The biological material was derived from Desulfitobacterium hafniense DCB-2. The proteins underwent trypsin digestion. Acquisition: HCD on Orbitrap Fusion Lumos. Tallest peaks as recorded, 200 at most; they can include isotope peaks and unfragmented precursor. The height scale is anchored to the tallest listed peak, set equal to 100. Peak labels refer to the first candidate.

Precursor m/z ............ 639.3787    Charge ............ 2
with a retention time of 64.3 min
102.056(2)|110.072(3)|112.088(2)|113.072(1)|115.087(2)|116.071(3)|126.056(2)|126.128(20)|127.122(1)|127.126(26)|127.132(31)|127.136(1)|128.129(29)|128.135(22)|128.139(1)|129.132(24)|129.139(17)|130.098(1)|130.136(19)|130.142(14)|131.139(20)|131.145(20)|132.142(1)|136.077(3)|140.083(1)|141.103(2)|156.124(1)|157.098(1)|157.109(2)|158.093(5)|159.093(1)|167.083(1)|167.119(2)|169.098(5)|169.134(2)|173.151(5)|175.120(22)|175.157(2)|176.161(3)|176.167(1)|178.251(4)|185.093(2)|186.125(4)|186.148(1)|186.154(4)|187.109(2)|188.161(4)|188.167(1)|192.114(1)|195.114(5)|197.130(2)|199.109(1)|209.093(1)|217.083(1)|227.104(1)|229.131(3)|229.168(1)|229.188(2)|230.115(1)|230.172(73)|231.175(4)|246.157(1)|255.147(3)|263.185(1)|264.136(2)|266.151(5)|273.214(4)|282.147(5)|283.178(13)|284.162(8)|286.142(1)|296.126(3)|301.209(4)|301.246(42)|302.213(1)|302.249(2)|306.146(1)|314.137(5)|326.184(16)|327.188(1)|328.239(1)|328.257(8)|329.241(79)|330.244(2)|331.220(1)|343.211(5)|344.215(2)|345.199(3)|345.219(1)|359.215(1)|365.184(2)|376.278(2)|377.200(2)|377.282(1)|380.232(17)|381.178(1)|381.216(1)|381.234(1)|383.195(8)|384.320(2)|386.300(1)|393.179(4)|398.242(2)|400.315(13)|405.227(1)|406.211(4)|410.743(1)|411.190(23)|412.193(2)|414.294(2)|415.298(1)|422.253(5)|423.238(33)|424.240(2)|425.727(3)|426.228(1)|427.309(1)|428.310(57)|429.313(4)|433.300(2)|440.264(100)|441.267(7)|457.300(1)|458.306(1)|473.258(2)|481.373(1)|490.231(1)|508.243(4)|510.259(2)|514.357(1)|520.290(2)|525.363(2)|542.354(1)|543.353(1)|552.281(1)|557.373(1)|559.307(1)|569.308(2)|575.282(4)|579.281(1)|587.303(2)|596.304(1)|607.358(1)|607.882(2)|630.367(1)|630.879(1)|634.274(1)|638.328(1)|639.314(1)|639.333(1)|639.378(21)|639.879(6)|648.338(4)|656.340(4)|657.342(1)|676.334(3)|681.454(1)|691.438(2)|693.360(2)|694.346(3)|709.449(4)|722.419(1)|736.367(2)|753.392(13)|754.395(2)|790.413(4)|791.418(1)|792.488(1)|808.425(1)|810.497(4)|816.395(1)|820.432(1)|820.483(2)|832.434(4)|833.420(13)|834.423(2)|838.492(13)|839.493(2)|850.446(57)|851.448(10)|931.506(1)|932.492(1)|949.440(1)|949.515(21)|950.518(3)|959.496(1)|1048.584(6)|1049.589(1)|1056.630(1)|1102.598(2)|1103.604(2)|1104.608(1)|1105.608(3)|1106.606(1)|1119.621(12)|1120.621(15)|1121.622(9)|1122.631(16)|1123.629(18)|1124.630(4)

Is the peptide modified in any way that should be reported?
Yes, the peptide is modified: a TMT 6/10/11-plex tag on the N-terminus.

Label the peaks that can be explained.
y(4) 440.264; b(1) 329.241; intact tag 230.172; y(8) 850.446; b(2) 428.310; a(1) 301.246; y(4)-NH3 423.238; reporter ion 127.132; reporter ion 128.129; reporter ion 127.126; reporter ion 129.132; int. PPSE 411.190; y(1) 175.120; reporter ion 128.135; y(9) 949.515; parent 2+ 639.378; reporter ion 126.128; reporter ion 131.139; reporter ion 131.145; reporter ion 130.136; reporter ion 129.139; y(3)-NH3 326.184; reporter ion 130.142; b(6) 838.492; y(7) 753.392; a(2) 400.315; y(8)-NH3 833.420; y(8) isotope 851.448; y(4) isotope 441.267; parent 2+ isotope 639.879; y(4)-H2O 422.253; y(3) 343.211; int. PA 169.098; int. PP 195.114; int. PPA 266.151; int. PSE 314.137; int. PPS 282.147; y(1)-NH3 158.093; a(6) 810.497; intact tag isotope 231.175; int. PPSEP 508.243; b(2) isotope 429.313; b(5) 709.449; y(6) 656.340; y(8)-H2O 832.434; y(9) isotope 950.518; int. PSE-H2O 296.126; y(8) 2+ 425.727; y(2)-NH3 229.131; y(7) 2+ 377.200; int. PP-CO 167.119; y(7)-NH3 736.367; y(7) isotope 754.395; b(1) isotope 330.244; y(5) 569.308; int. VP-CO 169.134; y(3) isotope 344.215; int. PS 185.093; y(8)-NH3 isotope 834.423; imm. R-NH3 112.088; int. PA-CO 141.103; b(6)-H2O 820.483; b(6) isotope 839.493; imm. E 102.056; int. VP 197.130; b(5)-H2O 691.438; a(1) isotope 302.249; y(4)-NH3 isotope 424.240; y(1)-H2O 157.109; b(3) 525.363; int. PPS-H2O 264.136; int. PPSE isotope 412.193; y(2) 246.157; y(9)-H2O 931.506; int. EP-CO 199.109; int. EP 227.104; int. PS-H2O 167.083; reporter ion 128.139; reporter ion 127.136; a(5) 681.454; y(5)-NH3 552.281; int. VPPS 381.216; y(9)-NH3 932.492; int. EP-H2O 209.093; int. SE 217.083; reporter ion 127.122; y(3) 2nd isotope 345.219; y(8) 2+ isotope 426.228; int. PSEPPA 579.281; reporter ion isotope 132.142; int. PS-CO 157.098; y(3)-NH3 isotope 327.188; y(6) isotope 657.342; parent-H2O 2+ 630.367

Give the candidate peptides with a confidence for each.
(tmt)-VVPPSEPPAR
How sure: firm
Not ruled out: none

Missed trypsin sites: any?
Zero.

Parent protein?
ABC transporter related (Dhaf_3888, B8FSB6), residues 291 to 300.